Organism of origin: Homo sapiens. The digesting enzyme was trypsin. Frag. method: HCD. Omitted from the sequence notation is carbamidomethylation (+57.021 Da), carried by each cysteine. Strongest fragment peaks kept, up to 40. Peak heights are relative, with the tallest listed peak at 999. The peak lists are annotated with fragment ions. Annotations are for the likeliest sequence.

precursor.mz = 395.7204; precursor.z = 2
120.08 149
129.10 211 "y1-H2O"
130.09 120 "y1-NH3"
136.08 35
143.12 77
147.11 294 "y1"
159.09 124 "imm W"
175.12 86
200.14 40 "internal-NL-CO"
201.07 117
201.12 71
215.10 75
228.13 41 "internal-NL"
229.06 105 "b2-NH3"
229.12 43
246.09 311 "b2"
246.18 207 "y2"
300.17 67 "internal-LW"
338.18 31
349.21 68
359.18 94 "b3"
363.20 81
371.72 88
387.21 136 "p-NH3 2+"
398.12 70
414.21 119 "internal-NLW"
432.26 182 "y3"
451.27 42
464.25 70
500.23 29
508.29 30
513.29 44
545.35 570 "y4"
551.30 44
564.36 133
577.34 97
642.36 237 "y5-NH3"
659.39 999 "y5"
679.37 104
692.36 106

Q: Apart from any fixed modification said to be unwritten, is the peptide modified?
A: No.

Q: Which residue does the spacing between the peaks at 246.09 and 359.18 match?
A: The match is leucine or isoleucine (L/I): gap 113.09, residue mass 113.08.

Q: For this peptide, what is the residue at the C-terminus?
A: That is lysine (K).

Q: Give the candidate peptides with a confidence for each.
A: MNLWVK, 99%

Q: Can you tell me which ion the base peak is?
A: At m/z 659.39: y5, corresponding to the last 5 residues (NLWVK), charge 1+.

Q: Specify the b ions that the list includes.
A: b2 and b3.

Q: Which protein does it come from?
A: TRPM8 channel-associated factor 1 (TCAF1, Q9Y4C2), residues 866 to 871; the same sequence is also encoded elsewhere (other genes: 1).